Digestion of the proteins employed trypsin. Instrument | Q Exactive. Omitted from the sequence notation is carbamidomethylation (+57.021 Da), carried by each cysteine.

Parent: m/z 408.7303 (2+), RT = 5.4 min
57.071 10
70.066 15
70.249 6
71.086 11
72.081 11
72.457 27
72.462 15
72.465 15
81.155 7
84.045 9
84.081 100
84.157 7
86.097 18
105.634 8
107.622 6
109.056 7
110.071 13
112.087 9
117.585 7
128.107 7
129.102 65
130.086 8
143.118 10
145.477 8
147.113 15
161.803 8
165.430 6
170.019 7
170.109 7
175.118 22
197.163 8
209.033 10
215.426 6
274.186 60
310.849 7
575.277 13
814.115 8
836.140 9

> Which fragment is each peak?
{"y1": 175.118, "y2": 274.186, "y5": 575.277, "imm(V)": 72.081, "imm(K-NH3)": 84.081, "imm(L/I)": 86.097, "imm(R-NH3)": 112.087}

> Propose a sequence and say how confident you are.
KIDADVR (good)

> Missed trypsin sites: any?
Cleavage was missed after K1, for a total of 1.

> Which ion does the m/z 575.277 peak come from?
m/z 575.277 = y5; the last 5 residues (DADVR), charge 1+.

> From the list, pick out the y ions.
y1, y2 and y5.